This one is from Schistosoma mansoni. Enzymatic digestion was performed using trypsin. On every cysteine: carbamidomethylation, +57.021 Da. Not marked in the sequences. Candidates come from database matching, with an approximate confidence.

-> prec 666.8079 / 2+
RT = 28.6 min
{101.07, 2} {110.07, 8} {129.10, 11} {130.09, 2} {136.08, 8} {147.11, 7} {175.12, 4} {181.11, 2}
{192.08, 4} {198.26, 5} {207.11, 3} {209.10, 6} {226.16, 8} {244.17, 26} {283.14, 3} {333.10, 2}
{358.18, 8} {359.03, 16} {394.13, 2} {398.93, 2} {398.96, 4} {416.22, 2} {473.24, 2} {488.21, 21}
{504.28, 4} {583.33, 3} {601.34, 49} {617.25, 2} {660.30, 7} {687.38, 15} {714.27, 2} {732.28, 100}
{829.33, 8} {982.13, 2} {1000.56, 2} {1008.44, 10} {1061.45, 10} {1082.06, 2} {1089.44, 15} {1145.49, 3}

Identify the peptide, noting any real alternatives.
(ac)-SDSREDPPYPK
Probability: 0.99

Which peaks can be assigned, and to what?
732.28 = b6, 601.34 = y5, 244.17 = y2, 488.21 = b4, 1089.44 = b9, 129.10 = y1-H2O, 1061.45 = a9, 136.08 = Y immonium, 358.18 = internal PPY, 829.33 = b7, 226.16 = y2-H2O, 147.11 = y1, 504.28 = y4, 617.25 = b5, 130.09 = y1-NH3, 714.27 = b6-H2O